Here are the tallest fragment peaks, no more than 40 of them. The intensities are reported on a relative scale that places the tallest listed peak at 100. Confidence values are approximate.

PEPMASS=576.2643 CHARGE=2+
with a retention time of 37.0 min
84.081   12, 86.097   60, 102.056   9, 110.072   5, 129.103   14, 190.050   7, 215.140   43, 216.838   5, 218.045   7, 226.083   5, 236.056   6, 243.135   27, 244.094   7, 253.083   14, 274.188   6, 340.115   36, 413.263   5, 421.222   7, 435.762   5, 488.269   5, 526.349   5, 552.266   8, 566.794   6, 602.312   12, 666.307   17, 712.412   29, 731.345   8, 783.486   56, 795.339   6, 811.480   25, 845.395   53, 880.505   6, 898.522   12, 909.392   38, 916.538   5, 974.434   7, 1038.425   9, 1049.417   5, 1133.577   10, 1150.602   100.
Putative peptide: LENENMM[Oxidation]RV [high, 90%]; LENENM[Oxidation]MRV [very low, 5%]
Localization is not certain.
Chemical formula: C45H78N14O17S2
Calculated mass: 1150.5111 Da
Error: +2.6 ppm
Explained intensity: 44%
Cleavages seen: 7 of 8
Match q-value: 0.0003
Protein match: Formin-like protein 3 (FMNL3, Q8IVF7)
Residues: 415-423
Species: Homo sapiens
Order not shown by the fragments: R8-V9
Interpreted peaks (top candidate):
86.097  imm. L/I
102.056  imm. E
215.140  a2
243.135  b2
274.188  y2
421.222  y3
488.269  y4-CH4SO
552.266  y4
602.312  y5-CH4SO
666.307  y5
795.339  y6
845.395  y7-CH4SO
909.392  y7
974.434  y8-CH4SO
1038.425  y8

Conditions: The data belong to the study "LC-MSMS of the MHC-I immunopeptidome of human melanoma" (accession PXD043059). Sample species: Homo sapiens. Recorded for this sample: extract: MHC class I immunoprecipitated peptides. The spectra come from peptides that were not subjected to protease digestion. Data were collected on orbitrap.